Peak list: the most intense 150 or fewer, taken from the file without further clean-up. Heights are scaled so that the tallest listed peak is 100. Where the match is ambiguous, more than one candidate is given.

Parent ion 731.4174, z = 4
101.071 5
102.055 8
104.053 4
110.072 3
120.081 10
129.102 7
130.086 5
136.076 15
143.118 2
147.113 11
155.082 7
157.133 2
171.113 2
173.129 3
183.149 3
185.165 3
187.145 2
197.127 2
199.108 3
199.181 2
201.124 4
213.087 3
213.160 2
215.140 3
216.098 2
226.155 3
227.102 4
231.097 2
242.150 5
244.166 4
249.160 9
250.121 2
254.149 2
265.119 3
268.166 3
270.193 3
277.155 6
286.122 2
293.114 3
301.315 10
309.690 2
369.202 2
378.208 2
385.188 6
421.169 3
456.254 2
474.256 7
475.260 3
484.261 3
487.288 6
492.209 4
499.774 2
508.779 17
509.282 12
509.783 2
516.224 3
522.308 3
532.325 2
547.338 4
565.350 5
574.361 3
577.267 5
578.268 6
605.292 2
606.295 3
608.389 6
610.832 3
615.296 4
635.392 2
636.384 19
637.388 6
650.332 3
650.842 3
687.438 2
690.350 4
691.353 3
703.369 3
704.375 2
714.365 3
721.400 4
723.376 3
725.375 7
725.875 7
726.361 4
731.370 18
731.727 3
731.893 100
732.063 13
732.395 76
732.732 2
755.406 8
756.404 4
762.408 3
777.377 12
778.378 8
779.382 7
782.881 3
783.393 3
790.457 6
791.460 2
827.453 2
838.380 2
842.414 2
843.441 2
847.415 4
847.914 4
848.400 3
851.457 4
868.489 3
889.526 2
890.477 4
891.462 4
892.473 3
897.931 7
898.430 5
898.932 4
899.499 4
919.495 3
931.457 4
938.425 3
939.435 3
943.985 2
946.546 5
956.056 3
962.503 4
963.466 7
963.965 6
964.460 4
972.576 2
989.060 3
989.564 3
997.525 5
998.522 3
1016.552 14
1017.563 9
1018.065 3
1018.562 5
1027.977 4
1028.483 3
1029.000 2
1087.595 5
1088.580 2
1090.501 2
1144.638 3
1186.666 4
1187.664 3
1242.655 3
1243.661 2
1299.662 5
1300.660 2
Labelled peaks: y1 +K 147.113 | y5 487.288 | y7 +PH 721.400 | y9 +PT 919.495 | y10 +P 1016.552 | y10++ 508.779 | y12 +PE 1242.655 | y13 +G 1299.662 | y13++ 650.332 | y16++ +LQL 827.453 | y19++ +PLL 989.060 | b2 +RL 270.193 | b5 +PPT 565.350 | b6 +A 636.384 | b8 +PG 790.457 | b9 +V 889.526 | b10 +G 946.546 | b11++ +P 522.308 | b13++ +LL 635.392 | y1-H2O 129.102 | y1-NH3 130.086 | y10-H2O++ 499.774 | b5-H2O 547.338 | b6-H2O++ 309.690 | a6 608.389 | internal PGV 254.149 | internal GPL 268.166 | Imm-Q 101.071 | Imm-E 102.055 | Imm-H 110.072 | y10++ M+1 509.282 | y10++ M+2 509.783 | b6 M+1 637.388 | b8 M+1 791.460 | y19++ M+1 989.564 | y10 M+1 1017.563 | y10 M+2 1018.562 | y12 M+1 1243.661 | y13 M+1 1300.660
Proposed peptide: RLPPTAPGVGPLLLQLGPEPPTPHPGVSK (confidence 0.99)
Mods: none
Precursor mass error: -2.9 ppm
Backbone bonds with an ion: 15 of 28
Protein match: SH3 and multiple ankyrin repeat domains protein 1 (Shank1, D3YZU1)
Species: Mus musculus
Neutral mass: 2921.640 Da
Termini: one end was not made by the enzyme

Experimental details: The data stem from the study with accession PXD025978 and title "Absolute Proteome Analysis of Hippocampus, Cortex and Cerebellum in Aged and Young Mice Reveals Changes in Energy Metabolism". Species sampled: Mus musculus. Experimental condition: strain: C57BL/10J; extract: SDS lysate, MED FASP LysC and trypsin digest. Peptides were produced with trypsin as the protease. Instrument: Q Exactive HF (fragmentation by HCD).